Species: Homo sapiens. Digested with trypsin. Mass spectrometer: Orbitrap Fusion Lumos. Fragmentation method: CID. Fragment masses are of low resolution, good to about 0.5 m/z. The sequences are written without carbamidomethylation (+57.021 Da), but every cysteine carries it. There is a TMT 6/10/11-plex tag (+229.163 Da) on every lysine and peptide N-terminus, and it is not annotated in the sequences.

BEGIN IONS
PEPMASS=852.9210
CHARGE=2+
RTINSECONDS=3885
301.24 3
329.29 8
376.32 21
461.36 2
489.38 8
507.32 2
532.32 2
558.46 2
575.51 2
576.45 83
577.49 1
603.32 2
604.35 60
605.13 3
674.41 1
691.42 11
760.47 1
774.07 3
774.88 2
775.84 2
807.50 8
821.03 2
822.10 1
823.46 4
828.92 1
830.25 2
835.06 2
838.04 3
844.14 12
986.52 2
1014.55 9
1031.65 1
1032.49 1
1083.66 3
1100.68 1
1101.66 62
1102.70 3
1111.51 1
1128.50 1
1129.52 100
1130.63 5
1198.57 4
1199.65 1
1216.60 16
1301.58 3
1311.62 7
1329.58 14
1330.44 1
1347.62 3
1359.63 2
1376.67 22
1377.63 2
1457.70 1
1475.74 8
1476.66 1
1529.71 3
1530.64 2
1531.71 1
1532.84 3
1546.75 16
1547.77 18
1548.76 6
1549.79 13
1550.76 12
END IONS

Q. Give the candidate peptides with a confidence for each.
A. VCDSCYDSIK, 0.99

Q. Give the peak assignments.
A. 301.24 is a1, 329.29 is b1, 376.32 is y1, 461.36 is a2, 489.38 is y2 or b2, 576.45 is y3, 577.49 is y3 13C, 604.35 is b3, 691.42 is b4 or y4, 823.46 is a5, 844.14 is precursor-H2O^2, 986.52 is a6, 1014.55 is y6, 1083.66 is y7-H2O, 1101.66 is y7, 1102.70 is y7 13C, 1111.51 is b7-H2O, 1129.52 is b7, 1130.63 is b7 13C, 1216.60 is y8, 1301.58 is a9, 1311.62 is b9-H2O, 1329.58 is b9, 1330.44 is b9 13C, 1376.67 is y9, 1377.63 is y9 13C

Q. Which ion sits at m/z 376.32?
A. It is y1 at m/z 376.32: the last residue (K), charge 1+.